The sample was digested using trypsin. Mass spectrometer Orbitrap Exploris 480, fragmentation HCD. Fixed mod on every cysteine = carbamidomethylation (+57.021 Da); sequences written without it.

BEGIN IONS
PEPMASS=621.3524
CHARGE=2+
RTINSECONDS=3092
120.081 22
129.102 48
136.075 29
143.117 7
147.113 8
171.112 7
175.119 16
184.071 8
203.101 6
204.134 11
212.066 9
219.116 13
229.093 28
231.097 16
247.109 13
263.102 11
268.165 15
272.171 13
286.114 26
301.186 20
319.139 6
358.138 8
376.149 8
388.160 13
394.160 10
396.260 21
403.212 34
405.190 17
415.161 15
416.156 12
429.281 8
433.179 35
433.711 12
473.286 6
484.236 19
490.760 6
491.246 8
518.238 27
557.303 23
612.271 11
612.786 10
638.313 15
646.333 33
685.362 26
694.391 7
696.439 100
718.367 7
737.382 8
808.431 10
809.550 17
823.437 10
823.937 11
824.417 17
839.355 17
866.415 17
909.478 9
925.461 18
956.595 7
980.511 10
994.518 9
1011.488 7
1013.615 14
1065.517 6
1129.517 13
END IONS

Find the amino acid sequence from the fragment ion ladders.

The neutral mass of the precursor (m/z 621.3524, 2+) is 1240.690 Da.

Stepping through the y ions from the C-terminus, beginning from water plus a proton (19.018):
y1 147.113: +128.095 = K
y2 204.134: +57.021 = G
y3 301.186: +97.052 = P
y4 429.281: +128.095 = K
y 696.439: +267.158 = a stretch of undetermined residues
y 956.595: +260.156 = a gap that could be F + L/I
y 1013.615: +57.020 = G
Subtracting the last y ion from MH+: 228.08 = a gap that could be M + P, or N + N

Starting from a proton (1.007), the b series reads from the N-terminus:
b2 229.093: +228.086 = a gap that could be M + P, or N + N
b3 286.114: +57.021 = G
b4 433.179: +147.065 = F

b 433.179 plus y 696.439 differs from the neutral mass plus two protons by 113.09 = L/I

These steps get as far as [228.086 Da]GFL[267.158 Da]KPGK, leaving the gaps open. Mass does not tell L from I, so L stands for either.

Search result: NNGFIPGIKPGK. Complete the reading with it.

228.086 Da is NN, whose residues add up to 228.086.
267.158 Da is PGI, whose residues add up to 267.158.
Calculated mass 1240.693 Da; observed 1240.690 Da.

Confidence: high
Explained peaks: F immonium = 120.081, y1-H2O = 129.102, y1 = 147.113, y2 = 204.134, b2-NH3 = 212.066, b2 = 229.093, IPG internal = 268.165, b3 = 286.114, y3 = 301.186, NGF internal = 319.139, PGIK internal = 396.260, a4 = 405.190, b4-NH3 = 416.156, y4 = 429.281, b4 = 433.179, y7 = 696.439, y9 = 956.595, y10 = 1013.615
Probable co-eluting peptide: IGM[Oxidation]TSVFSAEGK/2 at m/z 621.81, with b2 = 171.112, y5 = 491.246, y6 = 638.313, y7 = 737.382, y8 = 824.417, y9 = 925.461, y11 = 1129.517